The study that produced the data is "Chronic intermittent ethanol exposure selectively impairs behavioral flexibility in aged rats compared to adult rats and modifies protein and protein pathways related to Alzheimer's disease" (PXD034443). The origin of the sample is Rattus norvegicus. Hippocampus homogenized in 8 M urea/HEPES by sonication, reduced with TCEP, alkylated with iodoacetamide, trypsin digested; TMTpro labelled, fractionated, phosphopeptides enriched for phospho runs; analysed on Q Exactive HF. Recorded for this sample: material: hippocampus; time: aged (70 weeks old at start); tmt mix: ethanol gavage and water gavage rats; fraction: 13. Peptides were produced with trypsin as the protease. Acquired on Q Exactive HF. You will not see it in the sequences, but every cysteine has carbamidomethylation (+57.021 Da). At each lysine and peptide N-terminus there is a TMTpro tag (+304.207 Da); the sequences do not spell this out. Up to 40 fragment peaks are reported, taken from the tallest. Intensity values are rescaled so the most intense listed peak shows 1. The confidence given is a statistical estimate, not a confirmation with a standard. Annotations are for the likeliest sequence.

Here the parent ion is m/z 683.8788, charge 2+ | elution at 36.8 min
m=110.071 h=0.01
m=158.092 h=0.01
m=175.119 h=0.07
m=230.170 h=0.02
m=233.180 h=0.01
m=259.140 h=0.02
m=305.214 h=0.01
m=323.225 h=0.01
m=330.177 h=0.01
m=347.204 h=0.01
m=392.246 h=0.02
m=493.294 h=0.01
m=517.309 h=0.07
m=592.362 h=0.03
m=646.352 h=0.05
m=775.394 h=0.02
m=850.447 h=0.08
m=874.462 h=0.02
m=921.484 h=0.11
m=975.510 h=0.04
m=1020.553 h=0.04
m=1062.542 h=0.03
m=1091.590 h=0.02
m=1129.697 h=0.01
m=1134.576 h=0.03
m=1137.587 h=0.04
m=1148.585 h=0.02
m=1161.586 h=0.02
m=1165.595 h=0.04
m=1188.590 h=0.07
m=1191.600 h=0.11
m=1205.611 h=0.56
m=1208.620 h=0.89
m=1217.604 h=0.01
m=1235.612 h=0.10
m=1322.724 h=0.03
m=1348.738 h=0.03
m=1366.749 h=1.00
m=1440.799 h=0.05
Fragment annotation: 175.119 (y1 +R) | 347.204 (y3 +AT) | 517.309 (y5 +AV) | 646.352 (y6 +E) | 775.394 (y7 +E) | 874.462 (y8 +V) | 975.510 (y9 +T) | 392.246 (b1 +S) | 493.294 (b2 +T) | 592.362 (b3 +V) | 850.447 (b5 +EE) | 921.484 (b6 +A) | 1020.553 (b7 +V) | 1091.590 (b8 +A) | 158.092 (y1-NH3) | 259.140 (y2-NH3) | 330.177 (y3-NH3) | 1366.749 (precursor) | 305.214 (tag ion)
Rank 1: STVEEAVATR
How sure: confident, 99%
Calculated mass: 1365.7424 Da; Matched intensity: 44%; Taxon: Rattus norvegicus; Measured neutral mass: 1365.743 Da; Termini: one end was not made by the enzyme; Order not fixed by the main ion series: none